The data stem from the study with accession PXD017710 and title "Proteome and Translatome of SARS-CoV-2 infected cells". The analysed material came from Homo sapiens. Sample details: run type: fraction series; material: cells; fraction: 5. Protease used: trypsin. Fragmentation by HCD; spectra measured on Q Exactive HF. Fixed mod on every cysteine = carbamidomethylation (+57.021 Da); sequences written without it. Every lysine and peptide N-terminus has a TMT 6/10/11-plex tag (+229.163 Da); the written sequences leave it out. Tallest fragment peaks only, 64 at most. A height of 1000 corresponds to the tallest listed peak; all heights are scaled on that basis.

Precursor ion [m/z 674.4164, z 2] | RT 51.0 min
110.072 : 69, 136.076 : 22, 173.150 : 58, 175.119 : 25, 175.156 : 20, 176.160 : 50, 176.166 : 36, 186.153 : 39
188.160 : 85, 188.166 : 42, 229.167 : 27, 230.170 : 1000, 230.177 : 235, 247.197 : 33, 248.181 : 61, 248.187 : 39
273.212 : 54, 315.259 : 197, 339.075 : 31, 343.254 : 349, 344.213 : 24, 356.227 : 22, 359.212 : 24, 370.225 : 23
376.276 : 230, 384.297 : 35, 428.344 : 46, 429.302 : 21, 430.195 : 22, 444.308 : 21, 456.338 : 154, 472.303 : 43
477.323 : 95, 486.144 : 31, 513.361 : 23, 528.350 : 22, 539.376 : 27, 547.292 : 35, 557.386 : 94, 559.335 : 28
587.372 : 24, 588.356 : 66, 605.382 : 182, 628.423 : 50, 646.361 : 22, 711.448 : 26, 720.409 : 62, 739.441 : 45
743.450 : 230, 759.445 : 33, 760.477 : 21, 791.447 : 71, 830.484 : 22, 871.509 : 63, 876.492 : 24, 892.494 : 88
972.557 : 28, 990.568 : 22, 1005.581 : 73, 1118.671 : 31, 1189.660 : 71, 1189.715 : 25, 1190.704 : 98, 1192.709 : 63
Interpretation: LLTADQTK (0.99)
Chemical formula: C54[13C]8H108N12[15N]2O18 | Monoisotopic mass: 1346.8175 Da | Bonds covered: 7 of 7 | Species: Homo sapiens | Order not fixed by the main ion series: none
Annotated peaks: 376.276 y1, 477.323 y2, 605.382 y3, 720.409 y4, 791.447 y5, 892.494 y6, 1005.581 y7, 343.254 b1, 456.338 b2, 557.386 b3, 628.423 b4, 743.450 b5, 871.509 b6, 972.557 b7, 587.372 y3-18, 588.356 y3-17, 539.376 b3-18, 315.259 a1, 428.344 a2, 230.170 intact tag